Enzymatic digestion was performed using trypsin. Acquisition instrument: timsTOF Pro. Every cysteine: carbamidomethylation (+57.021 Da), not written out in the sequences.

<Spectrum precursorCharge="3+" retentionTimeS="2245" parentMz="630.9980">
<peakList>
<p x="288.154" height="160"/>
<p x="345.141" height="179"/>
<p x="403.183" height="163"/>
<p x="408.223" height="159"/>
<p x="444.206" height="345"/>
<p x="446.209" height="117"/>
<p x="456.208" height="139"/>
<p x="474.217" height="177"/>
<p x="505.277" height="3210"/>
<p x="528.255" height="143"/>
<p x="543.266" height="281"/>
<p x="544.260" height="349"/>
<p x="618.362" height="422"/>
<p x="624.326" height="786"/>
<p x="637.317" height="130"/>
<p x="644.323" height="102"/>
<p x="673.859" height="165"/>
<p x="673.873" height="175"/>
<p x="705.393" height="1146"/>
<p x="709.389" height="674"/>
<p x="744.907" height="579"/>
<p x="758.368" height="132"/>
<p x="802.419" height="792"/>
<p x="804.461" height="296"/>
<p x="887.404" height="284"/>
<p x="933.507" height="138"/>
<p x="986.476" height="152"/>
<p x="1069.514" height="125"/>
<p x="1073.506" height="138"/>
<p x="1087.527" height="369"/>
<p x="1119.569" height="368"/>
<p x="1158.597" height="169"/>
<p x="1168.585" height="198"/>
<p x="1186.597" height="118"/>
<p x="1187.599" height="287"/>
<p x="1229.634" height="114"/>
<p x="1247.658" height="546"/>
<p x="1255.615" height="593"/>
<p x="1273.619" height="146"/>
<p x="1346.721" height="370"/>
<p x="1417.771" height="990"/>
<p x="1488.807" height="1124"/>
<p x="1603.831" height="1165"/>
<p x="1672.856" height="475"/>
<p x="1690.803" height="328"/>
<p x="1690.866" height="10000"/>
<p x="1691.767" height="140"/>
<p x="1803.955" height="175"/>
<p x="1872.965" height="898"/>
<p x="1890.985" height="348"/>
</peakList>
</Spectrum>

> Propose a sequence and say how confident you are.
SISDAAVKGEEVSIPGFGK, probability 99%

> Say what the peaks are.
288.15 b3
345.14 internal SDAA
403.18 b4
408.22 y4
444.21 internal KGEE
456.21 b5-H2O
474.22 b5
505.28 y5
544.26 b11++
618.36 y6
624.33 y12++
637.32 b13++
644.32 b7
673.87 y13++
705.39 y7
709.39 y14++
744.91 y15++
802.42 y16++
804.46 y8
933.51 y9
1069.51 b11-H2O
1087.53 b11
1119.57 y11
1158.60 a12
1168.59 b12-H2O
1186.60 b12
1247.66 y12
1255.62 b13-H2O
1273.62 b13
1346.72 y13
1417.77 y14
1488.81 y15
1603.83 y16
1672.86 y17-H2O
1690.87 y17
1803.96 y18
1890.99 precursor

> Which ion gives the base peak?
The m/z 1690.866 peak is y17, meaning the last 17 residues (SDAAVKGEEVSIPGFGK), charge 1+.

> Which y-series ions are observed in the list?
y4, y5, y6, y7, y8, y9, y11, y12, y13, y14, y15, y16, y17 and y18.